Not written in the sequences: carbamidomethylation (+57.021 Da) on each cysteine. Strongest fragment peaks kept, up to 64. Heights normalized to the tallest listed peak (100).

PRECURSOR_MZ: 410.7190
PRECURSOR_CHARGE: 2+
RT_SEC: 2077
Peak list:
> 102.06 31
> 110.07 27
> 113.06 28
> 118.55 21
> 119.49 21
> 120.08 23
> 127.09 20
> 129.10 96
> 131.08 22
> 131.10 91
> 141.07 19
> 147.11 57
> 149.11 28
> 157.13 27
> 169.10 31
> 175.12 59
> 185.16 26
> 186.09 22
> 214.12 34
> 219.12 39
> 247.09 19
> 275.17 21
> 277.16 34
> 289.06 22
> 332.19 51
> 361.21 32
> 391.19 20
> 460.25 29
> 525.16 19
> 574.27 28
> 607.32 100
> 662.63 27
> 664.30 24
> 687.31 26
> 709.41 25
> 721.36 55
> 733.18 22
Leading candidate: VNFQGQK (confidence 99%)
Modified residues: none
Chemical formula: C36H57N11O11
Theoretical neutral mass: 819.4239 Da
Intensity explained: 37%
Bonds covered: 6 of 6
Protein: Peptidase S8/S53 domain-containing protein (LOC112291551, A0A2K1JI70)
Residues: 572-578
Organism: Physcomitrium patens
Precursor neutral mass: 819.423 Da
Stretches of unproven order: none
Explained peaks: 147.11 y1, 275.17 y2, 332.19 y3, 460.25 y4, 607.32 y5, 721.36 y6, 214.12 b2, 129.10 y1-18, 120.08 immonium F

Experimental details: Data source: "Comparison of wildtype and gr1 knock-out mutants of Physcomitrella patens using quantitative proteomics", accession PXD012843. Sample source (organism): Physcomitrium patens. The sample: material: protonema; treatment: high light; time: 1 h; mixed genotypes: wild type background (plastid roGFP2 sensor line) and gr1 knockout. Protease for the digest: trypsin. Tandem mass spectra were obtained on Q Exactive by means of HCD fragmentation.